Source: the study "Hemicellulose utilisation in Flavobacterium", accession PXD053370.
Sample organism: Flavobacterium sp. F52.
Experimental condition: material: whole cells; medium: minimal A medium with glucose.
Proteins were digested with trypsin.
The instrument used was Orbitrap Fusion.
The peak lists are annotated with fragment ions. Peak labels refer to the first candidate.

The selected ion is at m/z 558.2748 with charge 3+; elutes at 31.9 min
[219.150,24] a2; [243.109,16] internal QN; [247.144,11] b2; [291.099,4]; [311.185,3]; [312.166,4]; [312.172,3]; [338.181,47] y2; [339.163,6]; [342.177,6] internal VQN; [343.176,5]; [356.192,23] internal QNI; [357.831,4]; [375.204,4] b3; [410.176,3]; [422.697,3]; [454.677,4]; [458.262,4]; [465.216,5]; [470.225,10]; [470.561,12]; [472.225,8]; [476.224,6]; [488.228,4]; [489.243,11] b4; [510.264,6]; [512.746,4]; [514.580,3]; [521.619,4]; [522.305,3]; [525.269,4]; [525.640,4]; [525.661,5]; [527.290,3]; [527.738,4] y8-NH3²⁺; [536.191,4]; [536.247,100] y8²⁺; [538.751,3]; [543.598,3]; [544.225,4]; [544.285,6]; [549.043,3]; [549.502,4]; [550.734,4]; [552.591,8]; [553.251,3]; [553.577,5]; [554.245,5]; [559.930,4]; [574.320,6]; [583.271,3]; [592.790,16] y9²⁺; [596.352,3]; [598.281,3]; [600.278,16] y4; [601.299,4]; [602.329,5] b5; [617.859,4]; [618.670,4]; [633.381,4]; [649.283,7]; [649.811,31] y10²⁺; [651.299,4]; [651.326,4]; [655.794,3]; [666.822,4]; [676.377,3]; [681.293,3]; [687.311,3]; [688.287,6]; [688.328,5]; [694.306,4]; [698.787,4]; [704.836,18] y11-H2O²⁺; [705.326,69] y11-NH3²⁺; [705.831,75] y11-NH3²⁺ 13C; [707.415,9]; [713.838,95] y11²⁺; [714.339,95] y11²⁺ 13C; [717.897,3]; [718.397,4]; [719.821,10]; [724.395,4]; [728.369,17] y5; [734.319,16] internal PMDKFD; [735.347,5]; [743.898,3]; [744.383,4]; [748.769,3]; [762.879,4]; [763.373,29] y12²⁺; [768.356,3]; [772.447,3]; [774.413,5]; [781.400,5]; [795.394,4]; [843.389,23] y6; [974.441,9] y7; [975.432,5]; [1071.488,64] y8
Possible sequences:
1) FVQNIPMDKFDYR, probability 0.99
PTMs: none | Calculated mass: 1671.8079 Da | Share of listed intensity explained: 71% | Bonds covered: 10 of 12 | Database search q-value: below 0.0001 | Residues the ladder does not order: F10-D11, Y12-R13